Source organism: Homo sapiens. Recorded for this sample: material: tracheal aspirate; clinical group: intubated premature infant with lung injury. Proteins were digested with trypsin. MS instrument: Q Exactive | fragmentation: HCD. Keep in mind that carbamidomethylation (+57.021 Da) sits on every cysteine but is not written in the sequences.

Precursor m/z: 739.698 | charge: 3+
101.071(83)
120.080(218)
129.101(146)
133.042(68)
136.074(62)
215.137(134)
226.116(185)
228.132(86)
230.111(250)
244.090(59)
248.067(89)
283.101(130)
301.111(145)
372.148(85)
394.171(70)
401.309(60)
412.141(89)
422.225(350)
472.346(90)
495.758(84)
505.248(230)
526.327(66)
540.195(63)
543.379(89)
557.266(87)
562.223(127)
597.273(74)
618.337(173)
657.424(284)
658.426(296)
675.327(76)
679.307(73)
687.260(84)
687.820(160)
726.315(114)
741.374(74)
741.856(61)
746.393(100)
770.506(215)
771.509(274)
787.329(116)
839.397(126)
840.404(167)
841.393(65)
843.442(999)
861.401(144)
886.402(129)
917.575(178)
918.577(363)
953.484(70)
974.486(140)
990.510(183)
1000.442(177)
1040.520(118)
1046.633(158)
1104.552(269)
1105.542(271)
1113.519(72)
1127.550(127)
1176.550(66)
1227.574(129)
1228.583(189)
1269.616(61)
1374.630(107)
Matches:
1) KEGSCPQVNINFPQLGLCR	99%
Monoisotopic mass: 2216.0830 Da
Intensity explained: 47%
Protein match: WAP four-disulfide core domain protein 2 (WFDC2, Q14508)
Residues: 76-94
Observed mass: 2216.072 Da
Peptide ends: one end was not made by the enzyme
Matched peaks:
y4	505.248
y5	618.337
y6	746.393
y7	843.442
y7++	422.225
y8	990.510
y8++	495.758
y9	1104.552
b5	562.223
b7	787.329
b7++	394.171
b8	886.402
b9	1000.442
b10	1113.519
b10++	557.266
b11	1227.574
b12	1374.630
b12++	687.820
b12-NH3++	679.307
internal PQ	226.116
internal QV	228.132
internal SC	248.067
imm(Q)	101.071
imm(F)	120.080
imm(C(cam))	133.042
b11 M+1	1228.583